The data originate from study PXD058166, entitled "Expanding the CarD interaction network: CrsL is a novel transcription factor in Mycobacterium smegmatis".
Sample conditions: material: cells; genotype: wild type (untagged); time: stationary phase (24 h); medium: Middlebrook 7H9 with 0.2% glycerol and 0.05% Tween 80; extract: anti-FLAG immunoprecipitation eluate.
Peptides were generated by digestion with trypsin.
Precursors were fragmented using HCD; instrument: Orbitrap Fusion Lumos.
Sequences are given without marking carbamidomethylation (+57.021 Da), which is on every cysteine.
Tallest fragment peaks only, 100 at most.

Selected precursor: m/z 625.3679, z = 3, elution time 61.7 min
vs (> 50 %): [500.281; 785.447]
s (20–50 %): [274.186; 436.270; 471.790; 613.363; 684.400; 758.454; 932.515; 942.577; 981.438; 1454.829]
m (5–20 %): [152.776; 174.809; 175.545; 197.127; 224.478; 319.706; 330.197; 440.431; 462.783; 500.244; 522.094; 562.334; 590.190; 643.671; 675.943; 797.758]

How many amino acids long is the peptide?
It has 17 residues.

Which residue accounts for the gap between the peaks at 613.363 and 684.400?
Observed difference: 71.037. Matching residue: alanine (A). Residue mass: 71.037.

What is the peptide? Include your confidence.
1) LHTPLPVLAFTALPEVR 99%

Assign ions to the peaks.
274.19 y2; 500.28 y4; 613.36 y5; 684.40 y6; 785.45 y7; 932.52 y8; 562.33 b5; 330.20 b6++; 758.45 b7; 436.27 b8++; 942.58 b9; 471.79 b9++; 462.78 b9-H2O++; 197.13 int PV

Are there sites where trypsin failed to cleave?
No.

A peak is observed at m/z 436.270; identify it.
The peak at m/z 436.270 is assigned to b8++, which represents the first 8 residues (LHTPLPVL), charge 2+.

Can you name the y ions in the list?
y2, y4, y5, y6, y7 and y8.

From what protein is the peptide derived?
Pyruvate kinase (pyk, I7GAS3), residues 386 to 402.